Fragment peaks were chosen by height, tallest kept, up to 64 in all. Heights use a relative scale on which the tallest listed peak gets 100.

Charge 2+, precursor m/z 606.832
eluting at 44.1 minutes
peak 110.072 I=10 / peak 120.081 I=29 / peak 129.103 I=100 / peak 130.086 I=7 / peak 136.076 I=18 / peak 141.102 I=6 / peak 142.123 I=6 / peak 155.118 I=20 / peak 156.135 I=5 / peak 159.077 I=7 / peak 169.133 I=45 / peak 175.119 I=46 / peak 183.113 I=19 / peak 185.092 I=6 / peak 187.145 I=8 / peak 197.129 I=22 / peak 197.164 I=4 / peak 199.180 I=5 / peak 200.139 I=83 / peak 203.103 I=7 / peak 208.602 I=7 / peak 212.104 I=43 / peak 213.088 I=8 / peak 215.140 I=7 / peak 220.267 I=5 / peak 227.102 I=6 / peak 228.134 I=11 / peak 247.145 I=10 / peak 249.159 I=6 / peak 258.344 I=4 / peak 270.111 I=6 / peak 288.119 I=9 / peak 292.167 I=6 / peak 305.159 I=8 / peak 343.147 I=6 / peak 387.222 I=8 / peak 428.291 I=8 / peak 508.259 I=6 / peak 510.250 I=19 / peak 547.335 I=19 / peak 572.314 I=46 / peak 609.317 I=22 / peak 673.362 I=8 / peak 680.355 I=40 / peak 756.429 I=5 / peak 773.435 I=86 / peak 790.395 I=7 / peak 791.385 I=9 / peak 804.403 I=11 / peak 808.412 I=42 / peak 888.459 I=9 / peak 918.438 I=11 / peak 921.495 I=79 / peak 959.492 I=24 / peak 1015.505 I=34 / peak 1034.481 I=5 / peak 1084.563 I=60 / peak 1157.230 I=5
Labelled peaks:
mz,ion
175.12,y1
510.25,y4
609.32,y5
305.16,y5^2
680.36,y6
808.41,y7
921.50,y8
1084.56,y9
292.17,b2
791.39,y7-NH3
228.13,int AVG
120.08,immonium F
136.08,immonium Y
Peptide call: KYLQAVGMFR
Confidence: very strong, 99%
Modifications: none; Molecular formula: C56H89N15O13S; Calculated mass: 1211.6485 Da; Share of listed intensity explained: 34%; Protein: Cytoplasmic aconitate hydratase (ACO1, P21399); Precursor neutral mass: 1211.649 Da

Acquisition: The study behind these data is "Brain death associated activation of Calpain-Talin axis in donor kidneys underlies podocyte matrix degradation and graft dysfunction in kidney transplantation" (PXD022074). Sample source (organism): Homo sapiens. The sample: run type: fraction series; material: kidney cortex biopsy, pooled; fraction: gel slice 08. Proteolytic enzyme: trypsin. Recorded on Q Exactive HF.